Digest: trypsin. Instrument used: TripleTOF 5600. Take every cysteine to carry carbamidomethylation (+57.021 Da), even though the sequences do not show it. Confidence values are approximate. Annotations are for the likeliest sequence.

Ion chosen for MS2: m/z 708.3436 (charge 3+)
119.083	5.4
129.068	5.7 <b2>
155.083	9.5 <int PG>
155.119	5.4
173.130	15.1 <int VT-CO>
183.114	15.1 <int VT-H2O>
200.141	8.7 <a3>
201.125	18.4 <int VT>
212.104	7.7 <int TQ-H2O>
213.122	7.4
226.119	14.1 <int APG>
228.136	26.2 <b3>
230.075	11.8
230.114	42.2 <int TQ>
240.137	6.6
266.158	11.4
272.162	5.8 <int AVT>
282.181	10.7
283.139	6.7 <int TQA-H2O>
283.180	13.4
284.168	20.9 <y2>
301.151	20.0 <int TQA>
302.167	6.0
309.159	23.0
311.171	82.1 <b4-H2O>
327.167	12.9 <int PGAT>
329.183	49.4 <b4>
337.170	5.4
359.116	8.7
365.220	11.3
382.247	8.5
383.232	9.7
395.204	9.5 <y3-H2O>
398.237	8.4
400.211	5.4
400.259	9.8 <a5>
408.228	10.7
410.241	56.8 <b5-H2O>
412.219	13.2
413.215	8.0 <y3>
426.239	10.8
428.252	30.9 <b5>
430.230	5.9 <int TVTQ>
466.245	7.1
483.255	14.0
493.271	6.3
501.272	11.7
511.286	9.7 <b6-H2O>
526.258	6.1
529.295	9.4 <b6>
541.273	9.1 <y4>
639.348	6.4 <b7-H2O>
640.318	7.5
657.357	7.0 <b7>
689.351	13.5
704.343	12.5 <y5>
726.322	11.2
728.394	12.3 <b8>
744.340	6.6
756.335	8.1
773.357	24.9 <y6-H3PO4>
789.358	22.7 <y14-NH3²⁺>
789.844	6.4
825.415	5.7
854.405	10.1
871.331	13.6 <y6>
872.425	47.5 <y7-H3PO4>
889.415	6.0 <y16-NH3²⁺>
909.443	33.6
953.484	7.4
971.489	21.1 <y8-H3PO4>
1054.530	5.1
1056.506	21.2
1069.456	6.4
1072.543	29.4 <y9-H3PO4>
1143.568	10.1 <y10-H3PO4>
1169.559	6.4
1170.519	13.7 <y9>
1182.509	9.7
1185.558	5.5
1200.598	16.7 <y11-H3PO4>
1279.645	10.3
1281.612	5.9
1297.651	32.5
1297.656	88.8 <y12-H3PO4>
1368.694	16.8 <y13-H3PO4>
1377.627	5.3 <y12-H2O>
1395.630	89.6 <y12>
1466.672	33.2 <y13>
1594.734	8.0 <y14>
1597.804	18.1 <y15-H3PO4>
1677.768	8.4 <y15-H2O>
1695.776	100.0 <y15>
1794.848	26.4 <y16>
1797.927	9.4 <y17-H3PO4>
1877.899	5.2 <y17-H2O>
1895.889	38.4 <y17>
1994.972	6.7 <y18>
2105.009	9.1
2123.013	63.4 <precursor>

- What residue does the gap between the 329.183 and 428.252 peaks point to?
  The spacing comes out at 99.069. That corresponds to valine (V), residue mass 99.068.

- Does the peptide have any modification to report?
  Yes. The peptide carries the following: phosphorylation on S15.

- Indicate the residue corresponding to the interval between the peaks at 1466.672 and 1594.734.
  The peaks are 128.062 apart, matching glutamine (Q) with residue mass 128.059.

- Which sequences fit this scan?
  1. GAVTVTQAPGATVVS(ph)YQEHK [high, 99%]

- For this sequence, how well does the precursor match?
  Since the calculated m/z is 708.3438, the error works out to -0.3 ppm.